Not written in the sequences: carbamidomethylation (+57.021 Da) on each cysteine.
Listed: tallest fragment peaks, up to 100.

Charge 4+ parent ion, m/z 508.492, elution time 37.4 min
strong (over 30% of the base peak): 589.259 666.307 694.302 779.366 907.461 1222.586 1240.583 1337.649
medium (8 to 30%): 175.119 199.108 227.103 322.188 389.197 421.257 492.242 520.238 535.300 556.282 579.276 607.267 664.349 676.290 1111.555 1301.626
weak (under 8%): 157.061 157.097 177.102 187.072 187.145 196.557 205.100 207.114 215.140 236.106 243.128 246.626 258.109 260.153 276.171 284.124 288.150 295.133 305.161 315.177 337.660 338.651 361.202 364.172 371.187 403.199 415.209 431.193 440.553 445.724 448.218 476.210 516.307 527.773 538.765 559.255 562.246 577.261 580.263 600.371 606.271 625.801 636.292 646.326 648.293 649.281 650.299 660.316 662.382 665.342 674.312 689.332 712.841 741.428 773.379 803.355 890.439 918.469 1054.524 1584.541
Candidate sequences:
#1 RMTMSSPEGFKDENVFR (99%)
PTMs: none; Intensity explained: 82%; Cleavages seen: 14 of 16; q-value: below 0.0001; From protein: glucokinase (SMACR_01265, A0A8S8ZXR2); Position in protein: 335-351; Order not shown by the fragments: R1-M2, P7-E8
Fragment matches: {"y1": 175.119, "y2": 322.188, "y3": 421.257, "y4": 535.300, "y5": 664.349, "y6": 779.366, "y7": 907.461, "y8": 1054.524, "y8++": 527.773, "y9": 1111.555, "y9++": 556.282, "y9+++": 371.187, "y11": 1337.649, "y12++": 712.841, "b2": 288.150, "b3": 389.197, "b4": 520.238, "b5": 607.267, "b6": 694.302, "y2-NH3": 305.161, "y5-H2O": 646.326, "y7-NH3": 890.439, "y7-NH3++": 445.724, "y10-H2O": 1222.586, "y11-H2O++": 660.316, "b5-H2O": 589.259, "b5-H2O++": 295.133, "b6-H2O": 676.290, "b6-H2O++": 338.651, "a2": 260.153, "a3": 361.202, "a4": 492.242, "a5": 579.276, "a6": 666.307, "int(EG)": 187.072, "int(PE-CO)": 199.108, "int(PE)": 227.103, "int(FK)": 276.171, "int(PEG)": 284.124, "int(PEGF)": 431.193, "int(GFKD)": 448.218, "int(PEGFKD)": 674.312}

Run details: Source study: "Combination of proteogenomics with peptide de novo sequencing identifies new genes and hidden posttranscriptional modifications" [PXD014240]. Derived from Sordaria macrospora. Conditions of this sample: strain: R19027 (wild type); genotype: wild type; genome: PRJNA391581; material: mycelium; time: 7 days; medium: BMM liquid medium; method: trypsin digestion, pH 8. Proteolysis was carried out with trypsin.